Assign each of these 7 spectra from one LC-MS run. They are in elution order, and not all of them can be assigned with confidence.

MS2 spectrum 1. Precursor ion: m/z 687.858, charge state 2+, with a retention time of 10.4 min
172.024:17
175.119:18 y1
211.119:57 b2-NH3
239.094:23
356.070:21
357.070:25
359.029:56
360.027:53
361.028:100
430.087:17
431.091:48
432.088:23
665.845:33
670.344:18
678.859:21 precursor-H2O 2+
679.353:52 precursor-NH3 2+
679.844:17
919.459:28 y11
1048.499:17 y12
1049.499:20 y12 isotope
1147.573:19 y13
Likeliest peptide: ARVEAATSAAGGGTR - 0.90
Modifications: none
Intensity explained: 34%
Bond coverage: 4 of 14
Species: Frankia alni
Neutral mass: 1373.701 Da

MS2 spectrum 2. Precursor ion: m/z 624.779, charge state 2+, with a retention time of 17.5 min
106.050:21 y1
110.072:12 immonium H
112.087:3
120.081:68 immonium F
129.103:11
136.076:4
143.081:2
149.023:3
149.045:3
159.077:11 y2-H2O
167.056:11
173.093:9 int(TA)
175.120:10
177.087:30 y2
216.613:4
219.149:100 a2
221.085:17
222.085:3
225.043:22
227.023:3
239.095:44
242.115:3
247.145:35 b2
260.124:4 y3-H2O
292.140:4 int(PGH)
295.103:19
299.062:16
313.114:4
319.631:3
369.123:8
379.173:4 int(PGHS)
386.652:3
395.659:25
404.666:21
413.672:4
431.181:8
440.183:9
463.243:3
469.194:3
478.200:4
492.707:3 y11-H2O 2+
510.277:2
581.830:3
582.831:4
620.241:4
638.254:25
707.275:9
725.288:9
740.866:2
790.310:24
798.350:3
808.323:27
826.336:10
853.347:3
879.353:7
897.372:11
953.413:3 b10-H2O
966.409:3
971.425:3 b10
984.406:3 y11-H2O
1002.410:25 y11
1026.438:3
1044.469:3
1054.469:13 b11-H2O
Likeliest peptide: VFPGHSSGDSTAS - 0.60
Neutral mass: 1247.543 Da

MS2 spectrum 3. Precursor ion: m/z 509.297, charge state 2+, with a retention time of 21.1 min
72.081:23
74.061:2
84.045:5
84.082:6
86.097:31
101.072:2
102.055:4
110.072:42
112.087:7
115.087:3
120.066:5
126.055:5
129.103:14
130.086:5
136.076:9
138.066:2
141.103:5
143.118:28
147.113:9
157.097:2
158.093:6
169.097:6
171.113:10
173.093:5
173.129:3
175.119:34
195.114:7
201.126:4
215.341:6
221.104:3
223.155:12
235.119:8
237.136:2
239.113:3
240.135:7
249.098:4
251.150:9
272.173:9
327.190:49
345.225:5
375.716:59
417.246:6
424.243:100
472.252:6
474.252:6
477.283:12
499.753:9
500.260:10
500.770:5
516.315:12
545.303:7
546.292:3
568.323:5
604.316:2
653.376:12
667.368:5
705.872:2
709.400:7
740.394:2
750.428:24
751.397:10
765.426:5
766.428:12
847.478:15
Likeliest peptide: not identified
Neutral mass: 1016.579 Da

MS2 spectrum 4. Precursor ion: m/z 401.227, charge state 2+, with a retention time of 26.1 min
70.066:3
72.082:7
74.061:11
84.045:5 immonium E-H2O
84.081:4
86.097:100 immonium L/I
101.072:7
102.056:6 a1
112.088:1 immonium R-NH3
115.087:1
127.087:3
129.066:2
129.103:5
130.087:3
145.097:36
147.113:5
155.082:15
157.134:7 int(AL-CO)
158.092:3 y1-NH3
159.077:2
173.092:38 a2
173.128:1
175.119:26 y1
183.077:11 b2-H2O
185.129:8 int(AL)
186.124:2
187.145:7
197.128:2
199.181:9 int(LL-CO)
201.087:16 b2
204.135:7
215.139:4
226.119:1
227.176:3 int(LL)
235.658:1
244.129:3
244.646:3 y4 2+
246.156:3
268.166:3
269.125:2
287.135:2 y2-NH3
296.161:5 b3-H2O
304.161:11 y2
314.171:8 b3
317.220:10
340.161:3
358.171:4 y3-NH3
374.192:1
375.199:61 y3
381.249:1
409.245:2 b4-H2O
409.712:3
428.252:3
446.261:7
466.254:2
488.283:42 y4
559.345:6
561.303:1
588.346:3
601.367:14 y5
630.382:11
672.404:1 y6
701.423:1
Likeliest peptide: EALLAER - 0.95
Modifications: none
Intensity explained: 67%
Bond coverage: 6 of 6
Species: Frankia alni
Neutral mass: 800.439 Da
Likely also present: TAAIELGK, charge 2, m/z 401.74; its peaks: y1 at 147.11, y2 at 204.14, b3 at 244.13, y3 at 317.22, y4 at 446.26, y5 at 559.35, y6 at 630.38, y7 at 701.42

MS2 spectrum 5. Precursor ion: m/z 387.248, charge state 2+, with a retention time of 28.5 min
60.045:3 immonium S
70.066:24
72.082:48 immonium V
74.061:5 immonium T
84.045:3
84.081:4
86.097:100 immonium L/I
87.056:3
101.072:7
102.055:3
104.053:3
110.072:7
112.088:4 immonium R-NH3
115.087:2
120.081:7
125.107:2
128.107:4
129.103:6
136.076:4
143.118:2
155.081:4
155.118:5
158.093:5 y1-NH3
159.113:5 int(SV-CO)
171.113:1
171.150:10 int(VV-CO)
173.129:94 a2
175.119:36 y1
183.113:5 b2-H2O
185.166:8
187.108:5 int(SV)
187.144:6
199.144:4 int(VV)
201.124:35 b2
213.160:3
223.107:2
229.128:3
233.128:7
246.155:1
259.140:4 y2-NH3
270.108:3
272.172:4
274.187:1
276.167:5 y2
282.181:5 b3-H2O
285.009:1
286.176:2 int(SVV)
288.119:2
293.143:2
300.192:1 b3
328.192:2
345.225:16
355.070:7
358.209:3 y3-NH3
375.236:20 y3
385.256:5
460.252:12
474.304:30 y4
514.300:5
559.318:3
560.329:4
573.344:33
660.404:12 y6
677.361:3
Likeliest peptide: LSVVVTR - 0.90
Modifications: none
Intensity explained: 66%
Bond coverage: 6 of 6
Species: Frankia alni
Neutral mass: 772.481 Da

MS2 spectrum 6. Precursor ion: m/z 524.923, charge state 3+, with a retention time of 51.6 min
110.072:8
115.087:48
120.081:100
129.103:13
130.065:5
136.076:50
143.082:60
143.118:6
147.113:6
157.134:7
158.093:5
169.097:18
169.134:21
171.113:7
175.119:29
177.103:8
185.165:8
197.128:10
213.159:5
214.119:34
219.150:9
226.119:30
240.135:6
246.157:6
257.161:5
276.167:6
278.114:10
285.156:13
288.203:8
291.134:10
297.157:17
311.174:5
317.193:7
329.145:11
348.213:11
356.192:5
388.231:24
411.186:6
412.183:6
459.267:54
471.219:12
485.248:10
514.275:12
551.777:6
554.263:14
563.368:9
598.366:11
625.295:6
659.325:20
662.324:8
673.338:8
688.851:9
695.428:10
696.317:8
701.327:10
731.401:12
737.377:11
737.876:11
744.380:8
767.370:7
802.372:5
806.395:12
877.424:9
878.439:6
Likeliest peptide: no peptide assigned
Neutral mass: 1571.747 Da

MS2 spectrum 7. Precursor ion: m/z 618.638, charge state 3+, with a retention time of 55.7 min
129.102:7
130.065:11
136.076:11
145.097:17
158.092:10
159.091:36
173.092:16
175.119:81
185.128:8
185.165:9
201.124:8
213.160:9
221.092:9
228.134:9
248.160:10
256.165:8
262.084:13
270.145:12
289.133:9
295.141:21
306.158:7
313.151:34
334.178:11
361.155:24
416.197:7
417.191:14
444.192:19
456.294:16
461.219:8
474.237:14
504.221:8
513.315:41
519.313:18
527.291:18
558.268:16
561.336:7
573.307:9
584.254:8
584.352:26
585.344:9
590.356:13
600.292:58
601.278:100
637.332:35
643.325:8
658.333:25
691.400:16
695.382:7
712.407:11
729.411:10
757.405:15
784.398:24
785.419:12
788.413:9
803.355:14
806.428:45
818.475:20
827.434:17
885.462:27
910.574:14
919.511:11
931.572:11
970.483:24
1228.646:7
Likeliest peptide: not identified
Neutral mass: 1852.892 Da
Some peaks fit a peptide that may have been co-isolated: YGLVAFSSSLDQAGPLAR, charge 3, m/z 617.99; its peaks: y1 at 175.12, b2 at 221.09, b3 at 334.18, y4 at 456.29, y5 at 513.32, y6 at 584.35, y7 at 712.41, y8 at 827.43

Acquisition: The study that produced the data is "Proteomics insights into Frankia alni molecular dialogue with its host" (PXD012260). Sampled organism(s): Frankia alni ACN14a. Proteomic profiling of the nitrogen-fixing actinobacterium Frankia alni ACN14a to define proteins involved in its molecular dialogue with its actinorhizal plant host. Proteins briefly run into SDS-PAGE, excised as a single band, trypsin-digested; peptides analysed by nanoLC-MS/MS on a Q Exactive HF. Conditions of this sample: strain: ACN14a. The protease used was trypsin.